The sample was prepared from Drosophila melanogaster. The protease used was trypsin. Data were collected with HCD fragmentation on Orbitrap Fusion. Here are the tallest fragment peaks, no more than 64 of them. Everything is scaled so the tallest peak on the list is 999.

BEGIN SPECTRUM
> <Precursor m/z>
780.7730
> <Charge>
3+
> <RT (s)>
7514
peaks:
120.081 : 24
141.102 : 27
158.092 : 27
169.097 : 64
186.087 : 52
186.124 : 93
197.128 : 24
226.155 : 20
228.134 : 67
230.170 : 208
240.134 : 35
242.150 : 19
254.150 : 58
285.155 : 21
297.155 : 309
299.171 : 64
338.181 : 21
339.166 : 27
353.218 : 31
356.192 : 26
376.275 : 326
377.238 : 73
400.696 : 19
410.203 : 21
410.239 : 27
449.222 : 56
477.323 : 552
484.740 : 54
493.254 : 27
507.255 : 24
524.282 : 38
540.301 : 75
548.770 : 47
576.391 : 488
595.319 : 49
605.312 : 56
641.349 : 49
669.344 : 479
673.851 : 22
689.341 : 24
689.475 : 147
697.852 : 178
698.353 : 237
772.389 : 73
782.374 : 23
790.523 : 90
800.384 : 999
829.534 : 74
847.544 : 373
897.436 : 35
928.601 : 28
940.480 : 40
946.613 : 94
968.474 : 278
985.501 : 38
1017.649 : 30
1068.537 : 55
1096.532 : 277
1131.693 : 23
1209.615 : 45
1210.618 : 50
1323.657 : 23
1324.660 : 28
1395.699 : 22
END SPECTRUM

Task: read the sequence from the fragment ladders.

In neutral form, the 3+ precursor at m/z 780.7730 has a mass of 2339.297 Da.

Start at 19.018 (water plus a proton) and follow the y series from the C-terminus:
y1 376.275: +357.257 = K(+229.16)
y2 477.323: +101.048 = T
y3 576.391: +99.068 = V
y4 689.475: +113.084 = L/I
y5 790.523: +101.048 = T
y6 847.544: +57.021 = G
y7 946.613: +99.069 = V
y8 1017.649: +71.036 = A
y9 1131.693: +114.044 = N
Subtract the last y ion from the whole peptide (MH+): 1208.61 = residues left unassigned

b ions, from the N-terminus, starting at a proton (1.007):
b1 377.238: +376.231 = F with the terminal +229.16
b2 540.301: +163.063 = Y
b3 669.344: +129.043 = E
b4 800.384: +131.040 = M
b5 897.436: +97.052 = P
b6 968.474: +71.038 = A
b7 1096.532: +128.058 = Q
b8 1209.615: +113.083 = L/I
b9 1323.657: +114.042 = N

For the matched peptide, (+229.16)-FYEMPAQLNAVGTLVTK(+229.16), the calculated mass is 2339.296 Da. Note that the steps do not separate L from I.

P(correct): 99%
Assignments: 376.28 [y1] | 477.32 [y2] | 576.39 [y3] | 689.48 [y4] | 790.52 [y5] | 847.54 [y6] | 946.61 [y7] | 1017.65 [y8] | 1131.69 [y9] | 377.24 [b1] | 540.30 [b2] | 669.34 [b3] | 800.38 [b4] | 897.44 [b5] | 968.47 [b6] | 1096.53 [b7] | 1209.62 [b8] | 1323.66 [b9] | 829.53 [y6-H2O] | 928.60 [y7-H2O] | 782.37 [b4-H2O] | 641.35 [a3] | 772.39 [a4] | 940.48 [a6] | 1068.54 [a7] | 141.10 [PA-CO internal] | 158.09 [NA-CO internal] | 169.10 [PA internal] | 186.09 [NA internal] | 228.13 [LN internal] | 242.15 [QL internal] | 285.16 [NAV internal] | 297.16 [PAQ internal] | 299.17 [LNA internal] | 356.19 [QLN internal] | 410.24 [PAQL internal] | 524.28 [PAQLN internal] | 595.32 [PAQLNA internal] | 120.08 [immonium F] | 230.17 [whole tag] | 1210.62 [b8+i] | 1324.66 [b9+i]